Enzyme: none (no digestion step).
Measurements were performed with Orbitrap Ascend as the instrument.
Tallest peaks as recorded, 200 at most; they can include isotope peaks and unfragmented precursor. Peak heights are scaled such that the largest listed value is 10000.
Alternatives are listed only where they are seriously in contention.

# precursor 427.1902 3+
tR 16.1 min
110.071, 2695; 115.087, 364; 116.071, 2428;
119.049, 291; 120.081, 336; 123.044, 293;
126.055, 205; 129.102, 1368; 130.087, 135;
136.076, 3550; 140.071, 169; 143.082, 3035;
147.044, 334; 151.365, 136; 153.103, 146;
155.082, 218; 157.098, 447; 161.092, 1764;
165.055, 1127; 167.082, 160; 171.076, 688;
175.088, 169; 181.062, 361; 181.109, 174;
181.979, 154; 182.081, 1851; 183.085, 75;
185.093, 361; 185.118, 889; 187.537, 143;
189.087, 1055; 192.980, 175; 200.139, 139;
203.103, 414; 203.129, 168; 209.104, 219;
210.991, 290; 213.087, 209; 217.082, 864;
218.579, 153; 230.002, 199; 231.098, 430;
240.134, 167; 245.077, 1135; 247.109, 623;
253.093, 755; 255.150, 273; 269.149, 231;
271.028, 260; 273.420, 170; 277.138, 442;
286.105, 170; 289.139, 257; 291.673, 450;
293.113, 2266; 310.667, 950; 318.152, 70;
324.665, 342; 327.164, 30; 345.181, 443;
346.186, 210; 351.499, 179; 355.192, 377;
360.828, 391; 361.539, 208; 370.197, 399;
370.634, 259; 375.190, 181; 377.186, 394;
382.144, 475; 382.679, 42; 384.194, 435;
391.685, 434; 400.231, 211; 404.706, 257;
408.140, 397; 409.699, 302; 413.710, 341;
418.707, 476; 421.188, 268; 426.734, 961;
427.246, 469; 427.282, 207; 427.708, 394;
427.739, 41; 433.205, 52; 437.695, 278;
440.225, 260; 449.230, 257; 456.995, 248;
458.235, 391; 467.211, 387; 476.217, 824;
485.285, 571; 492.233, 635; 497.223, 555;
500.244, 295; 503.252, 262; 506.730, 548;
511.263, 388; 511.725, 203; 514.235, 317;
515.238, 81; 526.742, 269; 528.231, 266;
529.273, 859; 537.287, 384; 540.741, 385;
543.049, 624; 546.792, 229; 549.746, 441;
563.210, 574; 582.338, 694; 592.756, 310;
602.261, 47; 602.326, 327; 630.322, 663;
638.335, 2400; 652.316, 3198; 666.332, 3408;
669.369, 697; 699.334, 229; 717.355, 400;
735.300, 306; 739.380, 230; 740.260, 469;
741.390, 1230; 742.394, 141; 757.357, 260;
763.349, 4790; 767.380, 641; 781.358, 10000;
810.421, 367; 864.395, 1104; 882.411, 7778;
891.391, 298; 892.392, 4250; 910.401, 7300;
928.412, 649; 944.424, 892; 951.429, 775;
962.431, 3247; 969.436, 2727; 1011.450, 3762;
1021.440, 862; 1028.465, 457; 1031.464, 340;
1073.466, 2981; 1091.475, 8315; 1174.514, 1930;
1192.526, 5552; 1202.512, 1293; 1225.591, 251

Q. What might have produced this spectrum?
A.
1. STEARTAHDEY (confidence 99%)

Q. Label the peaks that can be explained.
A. 182.081 y1, 563.210 y4, 735.300 y6, 891.391 y7, 962.431 y8, 1091.475 y9, 1192.526 y10, 189.087 b2, 717.355 b7, 969.436 b9, 549.746 b10²⁺, 293.113 y2-H2O, 408.140 y3-H2O, 944.424 y8-H2O, 1073.466 y9-H2O, 1174.514 y10-H2O, 171.076 b2-H2O, 418.707 b8-H2O²⁺, 951.429 b9-H2O, 476.217 b9-H2O²⁺, 540.741 b10-H2O²⁺, 161.092 a2, 421.188 precursor-H2O³⁺, 400.231 int(ARTA), 458.235 int(TEAR), 110.071 Imm-H, 136.076 Imm-Y, 183.085 y1 13C

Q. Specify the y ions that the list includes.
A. y1, y4, y6, y7, y8, y9 and y10.

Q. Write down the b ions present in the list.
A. b2, b7, b9 and b10.

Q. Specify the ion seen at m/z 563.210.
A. At m/z 563.210 the ion is y4, which denotes the last 4 residues (HDEY), charge 1+.

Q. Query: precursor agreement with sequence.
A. Theoretical m/z 427.1898; mass error +0.9 ppm.